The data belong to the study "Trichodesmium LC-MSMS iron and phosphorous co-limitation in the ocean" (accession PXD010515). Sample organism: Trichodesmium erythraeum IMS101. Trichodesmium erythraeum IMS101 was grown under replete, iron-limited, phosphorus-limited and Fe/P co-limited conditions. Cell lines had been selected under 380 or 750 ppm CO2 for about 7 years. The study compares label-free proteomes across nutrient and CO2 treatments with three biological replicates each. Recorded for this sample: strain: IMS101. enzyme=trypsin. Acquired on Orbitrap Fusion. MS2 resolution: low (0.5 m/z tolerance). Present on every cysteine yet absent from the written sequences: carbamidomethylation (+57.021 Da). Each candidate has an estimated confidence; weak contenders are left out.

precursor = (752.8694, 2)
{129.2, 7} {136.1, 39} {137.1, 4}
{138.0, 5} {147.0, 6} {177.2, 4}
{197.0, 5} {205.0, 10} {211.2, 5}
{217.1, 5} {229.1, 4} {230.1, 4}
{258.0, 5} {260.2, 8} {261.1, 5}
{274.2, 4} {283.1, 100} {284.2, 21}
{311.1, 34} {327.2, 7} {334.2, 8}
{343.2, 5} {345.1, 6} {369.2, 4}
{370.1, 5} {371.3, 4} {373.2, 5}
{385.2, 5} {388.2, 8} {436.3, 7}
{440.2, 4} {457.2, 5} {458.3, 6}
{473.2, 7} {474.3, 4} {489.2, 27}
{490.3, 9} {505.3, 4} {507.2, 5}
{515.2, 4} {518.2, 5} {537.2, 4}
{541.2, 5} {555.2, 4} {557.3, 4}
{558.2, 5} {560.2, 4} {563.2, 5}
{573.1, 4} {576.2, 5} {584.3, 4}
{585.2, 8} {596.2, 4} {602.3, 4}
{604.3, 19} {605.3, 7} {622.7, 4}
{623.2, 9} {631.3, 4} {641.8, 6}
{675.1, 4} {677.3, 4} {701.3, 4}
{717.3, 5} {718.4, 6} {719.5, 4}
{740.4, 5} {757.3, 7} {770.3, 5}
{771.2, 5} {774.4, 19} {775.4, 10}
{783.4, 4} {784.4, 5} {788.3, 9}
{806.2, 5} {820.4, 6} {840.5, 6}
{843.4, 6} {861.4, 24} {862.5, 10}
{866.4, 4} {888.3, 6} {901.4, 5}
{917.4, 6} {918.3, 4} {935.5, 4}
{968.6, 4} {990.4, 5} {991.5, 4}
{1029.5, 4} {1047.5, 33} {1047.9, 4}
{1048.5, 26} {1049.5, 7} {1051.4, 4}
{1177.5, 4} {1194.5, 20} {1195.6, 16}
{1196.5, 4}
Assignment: FYFGESGLDTQIK
P(correct): 0.99
PTMs: none
Molecular formula: C70H101N15O22
Calculated monoisotopic mass: 1503.7246 Da
Matched intensity: 53%
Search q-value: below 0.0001
Protein: DNA topoisomerase 1 (topA, Q11AC4)
Location: 575-587
Neutral mass: 1503.724 Da
Peak identities: 136.1 is imm(Y) | 147.0 is y1 | 260.2 is y2 | 283.1 is a2 | 311.1 is b2 | 388.2 is y3 | 440.2 is b3-H2O | 458.3 is b3 | 489.2 is y4 | 490.3 is y4 isotope | 515.2 is b4 | 604.3 is y5 | 605.3 is y5 isotope | 717.3 is y6 | 757.3 is y7-NH3 | 770.3 is b7-H2O | 774.4 is y7 | 775.4 is y7 isotope | 788.3 is b7 | 843.4 is y8-H2O | 861.4 is y8 | 862.5 is y8 isotope | 901.4 is b8 | 1029.5 is y10-H2O | 1047.5 is y10 | 1194.5 is y11 | 1195.6 is y11 isotope